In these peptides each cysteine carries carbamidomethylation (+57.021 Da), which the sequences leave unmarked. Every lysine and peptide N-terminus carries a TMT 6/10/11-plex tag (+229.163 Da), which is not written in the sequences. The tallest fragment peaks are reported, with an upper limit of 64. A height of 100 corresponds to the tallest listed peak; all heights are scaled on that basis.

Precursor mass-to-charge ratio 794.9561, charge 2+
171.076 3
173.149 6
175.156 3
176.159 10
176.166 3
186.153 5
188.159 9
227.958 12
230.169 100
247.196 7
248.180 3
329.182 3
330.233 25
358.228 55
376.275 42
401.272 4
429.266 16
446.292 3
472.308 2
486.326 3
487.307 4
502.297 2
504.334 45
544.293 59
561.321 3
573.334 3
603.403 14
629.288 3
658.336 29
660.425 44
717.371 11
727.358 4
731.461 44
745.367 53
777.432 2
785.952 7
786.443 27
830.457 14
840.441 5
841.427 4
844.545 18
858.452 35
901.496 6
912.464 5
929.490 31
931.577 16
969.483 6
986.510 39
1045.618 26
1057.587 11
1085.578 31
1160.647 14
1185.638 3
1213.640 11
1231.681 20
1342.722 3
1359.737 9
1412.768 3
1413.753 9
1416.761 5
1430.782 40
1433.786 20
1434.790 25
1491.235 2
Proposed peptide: QADNSLAGVQK (prob. 99%)
Mods: only the fixed ones; Formula: C62[13C]8H119N17[15N]2O22; Theoretical neutral mass: 1587.8986 Da; Intensity explained: 82%; Protein match: Alpha-actinin, sarcomeric (Actn, P18091); Residues: 333-343; Neutral mass: 1587.898 Da; Order not fixed by the main ion series: none
Labelled peaks: y1 (376.275) | y2 (504.334) | y3 (603.403) | y4 (660.425) | y5 (731.461) | y6 (844.545) | y7 (931.577) | y8 (1045.618) | y9 (1160.647) | y10 (1231.681) | b1 (358.228) | b2 (429.266) | b3 (544.293) | b4 (658.336) | b5 (745.367) | b6 (858.452) | b7 (929.490) | b8 (986.510) | b9 (1085.578) | b10 (1213.640) | y2-H2O (486.326) | y2-NH3 (487.307) | b5-H2O (727.358) | b6-H2O (840.441) | b6-NH3 (841.427) | b7-NH3 (912.464) | b8-NH3 (969.483) | a1 (330.233) | a2 (401.272) | a5 (717.371) | a6 (830.457) | a7 (901.496) | a9 (1057.587) | a10 (1185.638) | parent-H2O²⁺ (785.952) | parent-NH3²⁺ (786.443) | int(SLAG) (329.182) | intact tag (230.169)

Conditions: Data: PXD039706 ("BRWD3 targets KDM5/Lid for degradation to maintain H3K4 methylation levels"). The sample was sourced from Drosophila melanogaster. Sample conditions: material: embryos; time: 18-24 h after egg laying; extract: anti-HA immunoprecipitation; mixed conditions: BRWD3-HA IP and Oregon-R control IP, 3 replicates each. The digesting enzyme was trypsin. Tandem mass spectra were obtained on Orbitrap Fusion by means of HCD fragmentation.